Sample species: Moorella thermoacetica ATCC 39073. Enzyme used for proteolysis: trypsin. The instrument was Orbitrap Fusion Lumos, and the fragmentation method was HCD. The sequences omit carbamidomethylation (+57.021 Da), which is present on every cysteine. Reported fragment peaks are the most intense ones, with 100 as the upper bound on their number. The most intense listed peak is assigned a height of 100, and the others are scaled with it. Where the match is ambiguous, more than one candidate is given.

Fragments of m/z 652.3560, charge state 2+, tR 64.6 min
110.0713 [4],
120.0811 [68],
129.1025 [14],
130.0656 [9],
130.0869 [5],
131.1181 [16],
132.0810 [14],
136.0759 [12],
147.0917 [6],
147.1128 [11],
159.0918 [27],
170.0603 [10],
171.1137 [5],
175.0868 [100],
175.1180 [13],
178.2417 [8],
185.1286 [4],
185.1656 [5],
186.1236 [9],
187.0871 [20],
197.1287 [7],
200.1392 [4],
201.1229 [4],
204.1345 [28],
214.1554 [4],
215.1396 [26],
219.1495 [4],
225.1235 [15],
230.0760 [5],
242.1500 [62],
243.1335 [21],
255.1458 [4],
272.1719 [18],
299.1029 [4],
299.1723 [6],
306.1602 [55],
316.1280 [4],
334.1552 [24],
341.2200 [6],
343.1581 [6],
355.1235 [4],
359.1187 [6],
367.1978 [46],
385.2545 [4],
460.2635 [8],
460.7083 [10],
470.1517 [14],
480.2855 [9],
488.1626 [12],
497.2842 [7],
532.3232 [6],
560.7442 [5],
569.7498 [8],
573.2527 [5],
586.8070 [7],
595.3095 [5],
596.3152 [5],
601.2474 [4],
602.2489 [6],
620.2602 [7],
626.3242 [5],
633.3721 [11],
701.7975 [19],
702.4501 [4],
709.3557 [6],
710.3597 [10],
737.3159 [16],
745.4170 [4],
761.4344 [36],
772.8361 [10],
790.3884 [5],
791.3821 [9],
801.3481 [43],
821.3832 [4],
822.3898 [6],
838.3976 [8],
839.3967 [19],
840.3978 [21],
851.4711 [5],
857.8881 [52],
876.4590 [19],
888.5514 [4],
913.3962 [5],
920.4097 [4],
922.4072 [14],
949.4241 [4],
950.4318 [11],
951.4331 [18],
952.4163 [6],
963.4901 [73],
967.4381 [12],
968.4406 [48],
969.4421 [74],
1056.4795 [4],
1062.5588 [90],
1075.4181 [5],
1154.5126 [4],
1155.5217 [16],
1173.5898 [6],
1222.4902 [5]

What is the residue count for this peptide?
It contains 12 residues.

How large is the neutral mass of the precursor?
Take the m/z, subtract 1.00728, multiply what remains by 2, and you get 1302.697 Da.

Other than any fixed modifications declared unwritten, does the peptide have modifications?
Negative.

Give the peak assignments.
y1 +R (175.12); y2 +P (272.17); y3 +I (385.25); y4 +F (532.32); y5 +T (633.37); y7 +GA (761.43); y8 +D (876.46); y9 +S (963.49); y10 +V (1062.56); b2 +LQ (242.15); b3 +V (341.22); y2-NH3 (255.15); y11-NH3 (1173.59); y11-H2O++ (586.81); b2-NH3 (225.12); a2 (214.16); immonium F (120.08)

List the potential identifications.
LQVSDGATFIPR (confidence 0.99)
Likely interfering peptide: FWEENDIYGK, charge 2, m/z 650.80; its peaks: y1 (147.11); y2 (204.13); b2 (334.16); y3 (367.20); y4 (480.29); y5 (595.31); y6 (709.36); y7 (838.40); y8 (967.44)